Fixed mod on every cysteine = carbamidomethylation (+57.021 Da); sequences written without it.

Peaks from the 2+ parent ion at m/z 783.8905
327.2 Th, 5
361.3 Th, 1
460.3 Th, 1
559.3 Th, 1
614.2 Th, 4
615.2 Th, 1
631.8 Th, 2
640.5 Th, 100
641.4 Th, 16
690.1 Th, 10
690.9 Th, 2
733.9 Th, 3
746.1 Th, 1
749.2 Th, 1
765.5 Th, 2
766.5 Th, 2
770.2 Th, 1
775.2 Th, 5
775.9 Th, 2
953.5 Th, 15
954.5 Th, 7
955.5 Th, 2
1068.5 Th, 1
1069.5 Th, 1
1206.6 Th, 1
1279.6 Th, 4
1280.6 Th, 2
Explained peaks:
y12++ 640.5
y9 953.5
y13++ 690.1
y9 13C 954.5
b6 614.2
y12 1279.6
y12 13C 1280.6
y3 361.3
y4 460.3
y5 559.3
b12 1206.6
b6 13C 615.2
Sequence: STVPNDPAPEVVEGR
Confidence: 99%
Other possibilities: n/a
Modifications: none; Calculated monoisotopic mass: 1565.7686 Da; Bonds covered: 6 of 14; Protein: Laccase-2 (CGI_10014276, K1Q1L0); Precursor neutral mass: 1565.766 Da; Order taken from the database: S1-T2, P4-D6, P7-E10, E13-R15

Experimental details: Species of origin: Magallana gigas. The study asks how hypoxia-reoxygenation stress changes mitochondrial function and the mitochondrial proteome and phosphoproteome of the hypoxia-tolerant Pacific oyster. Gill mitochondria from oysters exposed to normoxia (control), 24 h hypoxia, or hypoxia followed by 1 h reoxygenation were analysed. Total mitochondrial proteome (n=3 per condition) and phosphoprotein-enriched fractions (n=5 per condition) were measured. Protein cleavage by trypsin. Fragment m/z values are accurate only to about 0.5.